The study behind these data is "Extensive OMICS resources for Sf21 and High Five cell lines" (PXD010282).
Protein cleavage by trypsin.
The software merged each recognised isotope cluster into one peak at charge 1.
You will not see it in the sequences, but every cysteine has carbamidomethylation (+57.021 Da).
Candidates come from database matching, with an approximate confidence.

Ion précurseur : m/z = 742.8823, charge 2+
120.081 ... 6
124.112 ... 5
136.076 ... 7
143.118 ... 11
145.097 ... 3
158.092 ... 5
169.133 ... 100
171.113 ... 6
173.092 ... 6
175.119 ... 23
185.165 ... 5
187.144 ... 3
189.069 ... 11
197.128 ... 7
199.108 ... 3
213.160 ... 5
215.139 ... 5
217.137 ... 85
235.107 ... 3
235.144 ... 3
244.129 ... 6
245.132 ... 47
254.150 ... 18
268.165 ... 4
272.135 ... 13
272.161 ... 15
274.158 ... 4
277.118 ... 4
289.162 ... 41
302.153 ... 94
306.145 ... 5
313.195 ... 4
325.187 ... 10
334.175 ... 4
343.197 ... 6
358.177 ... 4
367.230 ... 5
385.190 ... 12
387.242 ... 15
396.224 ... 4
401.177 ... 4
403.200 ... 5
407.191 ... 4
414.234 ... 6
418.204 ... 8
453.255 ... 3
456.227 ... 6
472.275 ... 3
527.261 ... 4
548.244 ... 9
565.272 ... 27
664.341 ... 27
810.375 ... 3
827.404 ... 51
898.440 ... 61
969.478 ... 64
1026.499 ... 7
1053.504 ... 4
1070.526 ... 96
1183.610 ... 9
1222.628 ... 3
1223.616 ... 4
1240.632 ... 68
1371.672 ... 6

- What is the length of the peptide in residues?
  Length: 13 residues.

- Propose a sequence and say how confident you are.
  LMGLTAAYVFENR
Match probability: 0.99
Also possible: none found

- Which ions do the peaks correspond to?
  120.081 = immonium F, 136.076 = immonium Y, 143.118 = int. GL-CO, 145.097 = int. TA-CO, 158.092 = y1-NH3, 171.113 = int. GL, 173.092 = int. TA, 175.119 = y1, 187.144 = int. LT-CO, 189.069 = int. MG, 197.128 = int. LT-H2O, 215.139 = int. LT, 217.137 = a2, 235.107 = int. AY, 244.129 = int. TAA, 245.132 = b2, 254.150 = int. GLT-H2O, 272.135 = y2-NH3, 272.161 = int. GLT, 274.158 = a3, 277.118 = int. FE, 289.162 = y2, 302.153 = b3, 306.145 = int. AAY, 334.175 = int. AYV, 343.197 = int. GLTA, 401.177 = y3-NH3, 403.200 = int. MGLT, 407.191 = int. TAAY, 418.204 = y3, 548.244 = y4-NH3, 565.272 = y4, 664.341 = y5, 810.375 = y6-NH3, 827.404 = y6, 898.440 = y7, 969.478 = y8, 1053.504 = y9-NH3, 1070.526 = y9, 1183.610 = y10, 1222.628 = y11-H2O, 1240.632 = y11, 1371.672 = y12